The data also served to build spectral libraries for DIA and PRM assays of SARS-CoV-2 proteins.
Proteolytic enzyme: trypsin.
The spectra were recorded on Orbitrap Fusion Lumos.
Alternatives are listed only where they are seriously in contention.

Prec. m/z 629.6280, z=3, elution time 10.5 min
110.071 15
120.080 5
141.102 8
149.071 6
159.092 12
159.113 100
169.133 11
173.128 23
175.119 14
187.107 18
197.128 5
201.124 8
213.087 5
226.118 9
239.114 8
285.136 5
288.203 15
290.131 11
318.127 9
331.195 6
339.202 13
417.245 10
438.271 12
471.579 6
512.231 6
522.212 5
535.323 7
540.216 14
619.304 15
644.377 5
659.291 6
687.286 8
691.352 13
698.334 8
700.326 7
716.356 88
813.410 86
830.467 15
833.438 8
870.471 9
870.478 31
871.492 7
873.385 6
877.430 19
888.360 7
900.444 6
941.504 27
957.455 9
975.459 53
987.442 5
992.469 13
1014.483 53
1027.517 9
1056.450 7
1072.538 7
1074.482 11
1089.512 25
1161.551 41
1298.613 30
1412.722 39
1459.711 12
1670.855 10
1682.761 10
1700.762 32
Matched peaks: y1 +R at 175.119 | y2 +I at 288.203 | y3 +E at 417.245 | y5 +SD at 619.304 | y6 +P at 716.356 | y7 +P at 813.410 | y8 +S at 900.444 | y9 +G at 957.455 | y10 +G at 1014.483 | y11 +F at 1161.551 | y12 +H at 1298.613 | y13^2+ +T at 700.326 | y15 +DW at 1700.762 | b2 +SV at 187.107 | b7 at 873.385 | y15-H2O at 1682.761 | b10-H2O at 1056.450 | a2 at 159.113 | internal-TH at 239.114 | internal-HF at 285.136 | internal-DWTH at 540.216 | Imm-H at 110.071 | Imm-F at 120.080 | Imm-W at 159.092
Potential peptides: {"SVDWTHFGGSPPSDEIR": 0.99}
Formula: C83H119N23O28 | Precursor mass error: +1.4 ppm | Backbone bonds with an ion: 13 of 16 | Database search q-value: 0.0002 | Stretches of unproven order: S1-V2, D3-W4, S13-D14